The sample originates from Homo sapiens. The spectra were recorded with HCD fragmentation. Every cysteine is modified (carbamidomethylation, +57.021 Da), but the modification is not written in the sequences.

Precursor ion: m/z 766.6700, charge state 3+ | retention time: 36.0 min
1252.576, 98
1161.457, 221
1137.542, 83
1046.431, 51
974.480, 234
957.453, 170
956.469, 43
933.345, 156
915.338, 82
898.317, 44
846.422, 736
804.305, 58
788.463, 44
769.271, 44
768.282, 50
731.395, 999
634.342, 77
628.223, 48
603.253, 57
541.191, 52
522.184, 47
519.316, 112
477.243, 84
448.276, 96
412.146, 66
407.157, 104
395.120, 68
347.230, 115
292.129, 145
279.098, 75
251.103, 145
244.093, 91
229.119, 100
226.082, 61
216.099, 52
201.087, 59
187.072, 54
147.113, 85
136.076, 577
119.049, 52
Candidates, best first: {"ENGEESSAELDYQDPDATSLK": "high"}
Formula: C94H144N24O43
Explained intensity: 92%
Bond coverage: 13 of 20
Source protein: Chromodomain-helicase-DNA-binding protein 1-like (CHD1L, Q86WJ1)
Residues: 698-718
Precursor neutral mass: 2296.988 Da
Fragment assignments:
1252.576, 98 "y11+"
1161.457, 221 "b11+"
1137.542, 83 "y10+"
1046.431, 51 "b10+"
974.480, 234 "y9+"
957.453, 170 "y9-NH3+"
956.469, 43 "y9-H2O+"
933.345, 156 "b9+"
915.338, 82 "b9-H2O+"
898.317, 44 "unknown"
846.422, 736 "y8+"
804.305, 58 "b8+"
788.463, 44 "unknown"
769.271, 44 "unknown"
768.282, 50 "unknown"
731.395, 999 "y7+"
634.342, 77 "y6+"
628.223, 48 "b6-H2O+"
603.253, 57 "unknown"
541.191, 52 "b5-H2O+"
522.184, 47 "DYQD internal"
519.316, 112 "y5+"
477.243, 84 "unknown"
448.276, 96 "y4+"
412.146, 66 "b4-H2O+"
407.157, 104 "DYQ internal"
395.120, 68 "unknown"
347.230, 115 "y3+"
292.129, 145 "YQ internal"
279.098, 75 "DY internal"
251.103, 145 "DY-CO internal"
244.093, 91 "b2+"
229.119, 100 "LD internal"
226.082, 61 "b2-H2O+"
216.099, 52 "a2+"
201.087, 59 "AE internal"
187.072, 54 "GE internal"
147.113, 85 "y1+"
136.076, 577 "imm(Y)"
119.049, 52 "unknown"